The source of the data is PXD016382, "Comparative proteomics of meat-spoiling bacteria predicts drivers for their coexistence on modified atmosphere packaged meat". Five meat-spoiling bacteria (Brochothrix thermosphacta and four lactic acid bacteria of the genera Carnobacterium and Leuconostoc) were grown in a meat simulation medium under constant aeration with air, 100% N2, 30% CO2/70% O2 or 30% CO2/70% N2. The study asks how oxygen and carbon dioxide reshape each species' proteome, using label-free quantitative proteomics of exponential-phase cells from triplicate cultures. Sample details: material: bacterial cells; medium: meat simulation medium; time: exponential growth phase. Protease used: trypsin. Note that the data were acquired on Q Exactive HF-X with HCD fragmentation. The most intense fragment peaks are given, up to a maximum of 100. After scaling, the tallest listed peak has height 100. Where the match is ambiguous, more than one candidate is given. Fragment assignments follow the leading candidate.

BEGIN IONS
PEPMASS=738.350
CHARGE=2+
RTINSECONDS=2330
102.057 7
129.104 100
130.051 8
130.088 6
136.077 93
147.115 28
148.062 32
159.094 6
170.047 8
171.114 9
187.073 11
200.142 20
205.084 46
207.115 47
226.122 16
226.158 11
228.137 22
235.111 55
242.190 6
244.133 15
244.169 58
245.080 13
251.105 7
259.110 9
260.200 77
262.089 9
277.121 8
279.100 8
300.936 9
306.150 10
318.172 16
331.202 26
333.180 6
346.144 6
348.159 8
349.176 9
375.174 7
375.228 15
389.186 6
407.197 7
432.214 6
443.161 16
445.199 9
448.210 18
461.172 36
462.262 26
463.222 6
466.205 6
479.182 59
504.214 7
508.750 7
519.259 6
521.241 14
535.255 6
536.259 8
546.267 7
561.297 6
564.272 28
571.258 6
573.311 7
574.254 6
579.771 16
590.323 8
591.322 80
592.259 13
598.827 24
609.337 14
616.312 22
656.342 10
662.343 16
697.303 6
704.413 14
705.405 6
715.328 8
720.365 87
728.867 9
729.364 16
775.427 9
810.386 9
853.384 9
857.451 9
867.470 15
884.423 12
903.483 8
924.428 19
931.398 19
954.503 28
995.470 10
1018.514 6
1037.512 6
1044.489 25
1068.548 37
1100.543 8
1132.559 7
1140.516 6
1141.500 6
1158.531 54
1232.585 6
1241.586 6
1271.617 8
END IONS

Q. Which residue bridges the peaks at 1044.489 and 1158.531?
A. The interval measures 114.042 and matches asparagine (N), residue mass 114.043.

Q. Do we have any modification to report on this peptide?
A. None to report.

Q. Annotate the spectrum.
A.
mz,ion
136.08,imm. Y
235.11,b2
1158.53,b11
207.12,a2
205.08,y2
148.06,y1
1044.49,b10
931.40,b9
318.17,y3
579.77,b11²⁺
187.07,y2-H2O
306.15,b3
1271.62,b12
715.33,b7
130.05,y1-H2O
102.06,imm. E
571.26,b11-NH3²⁺
1141.50,b11-NH3
1241.59,y12
432.21,y4
1140.52,b11-H2O
466.21,b9²⁺

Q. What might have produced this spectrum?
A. YAAGTNHTDINLGE (near certain, 98%)
Probable second peptide in the scan: YDKNSYLPYSPK (2+, m/z 737.87): y1 147.12, y2 244.17, b2 279.10, y3 331.20, b3 407.20, b4 521.24, y5 591.32, y7 867.47, b7 884.42, y8 954.50, y9 1068.55